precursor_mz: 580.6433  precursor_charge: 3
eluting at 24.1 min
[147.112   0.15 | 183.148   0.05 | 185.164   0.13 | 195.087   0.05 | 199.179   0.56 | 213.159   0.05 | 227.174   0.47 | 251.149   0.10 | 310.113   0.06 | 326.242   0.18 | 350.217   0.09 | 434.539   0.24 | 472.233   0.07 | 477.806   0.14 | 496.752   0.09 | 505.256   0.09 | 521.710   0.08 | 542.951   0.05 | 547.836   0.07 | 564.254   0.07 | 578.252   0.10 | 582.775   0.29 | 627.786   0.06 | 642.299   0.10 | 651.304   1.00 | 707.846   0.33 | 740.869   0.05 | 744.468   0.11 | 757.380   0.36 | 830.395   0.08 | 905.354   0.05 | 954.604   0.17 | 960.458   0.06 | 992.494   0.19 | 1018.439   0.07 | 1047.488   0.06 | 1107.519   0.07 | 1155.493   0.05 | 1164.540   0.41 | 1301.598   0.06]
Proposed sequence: LIVIHGDGSSREESIK (99%)
Elemental formula: C74H126N22O26
Error: -7.6 ppm
Intensity explained: 77%
Source protein: YhcH/YjgK/YiaL family protein (Fjoh_4189, A5FC69)
Position in protein: 47-62
Observed mass: 1738.908 Da
Identified fragments:
y1: 147.112
int(IV-28): 185.164
int(HG): 195.087
a2: 199.179
int(IV): 213.159
b2: 227.174
int(IH): 251.149
int(HGD): 310.113
b3: 326.242
int(VIH): 350.217
y13^3+: 472.233
y9^2+: 496.752
y14^3+: 505.256
y15^3+: 542.951
y11^2+: 582.775
y12-18^2+: 642.299
y12^2+: 651.304
y13^2+: 707.846
b14^2+: 740.869
y14^2+: 757.380
y9: 992.494
y10: 1107.519
y11: 1164.540
y12: 1301.598

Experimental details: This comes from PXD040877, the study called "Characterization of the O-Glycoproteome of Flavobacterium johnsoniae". The origin of the sample is Flavobacterium johnsoniae UW101. Digestion of the proteins employed trypsin. Spectra from Orbitrap Fusion Lumos.